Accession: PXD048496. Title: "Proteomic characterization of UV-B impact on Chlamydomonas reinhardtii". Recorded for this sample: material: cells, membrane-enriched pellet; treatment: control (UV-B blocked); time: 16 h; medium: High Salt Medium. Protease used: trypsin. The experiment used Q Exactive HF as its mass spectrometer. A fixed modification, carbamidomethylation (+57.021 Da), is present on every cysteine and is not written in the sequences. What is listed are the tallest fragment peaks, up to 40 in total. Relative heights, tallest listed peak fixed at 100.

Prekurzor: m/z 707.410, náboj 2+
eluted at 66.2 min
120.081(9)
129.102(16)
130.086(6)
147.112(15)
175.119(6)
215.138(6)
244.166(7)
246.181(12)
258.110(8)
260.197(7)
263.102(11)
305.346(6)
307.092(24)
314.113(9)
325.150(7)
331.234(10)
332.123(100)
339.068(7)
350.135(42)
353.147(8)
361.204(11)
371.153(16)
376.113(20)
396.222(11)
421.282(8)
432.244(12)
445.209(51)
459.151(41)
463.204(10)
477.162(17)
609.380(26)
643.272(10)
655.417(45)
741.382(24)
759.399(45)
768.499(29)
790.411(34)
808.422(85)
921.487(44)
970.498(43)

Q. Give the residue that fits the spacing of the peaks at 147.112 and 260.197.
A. A difference of 113.085 is observed; it matches leucine or isoleucine (L/I), residue mass 113.084.

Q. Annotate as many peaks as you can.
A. y1 147.112, y2 260.197, y3 331.234, y6 655.417, y7 768.499, b4 371.153, b7 759.399, b9 970.498, y1-H2O 129.102, y1-NH3 130.086, b4-H2O 353.147, b7-H2O 741.382, internal PNLA 396.222, Imm-F 120.081

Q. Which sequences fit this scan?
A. [-17.0265]-QGTTFKLPNLAIK
ID confidence: secure

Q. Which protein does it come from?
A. Pherophorin domain-containing protein (CHLRE_17g696700v5, A0A2K3CNM5), residues 320 to 332.

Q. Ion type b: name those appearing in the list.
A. b4, b7 and b9.

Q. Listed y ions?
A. y1, y2, y3, y6 and y7.

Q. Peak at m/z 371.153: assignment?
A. m/z 371.153 is b4: the first 4 residues (QGTT), charge 1+.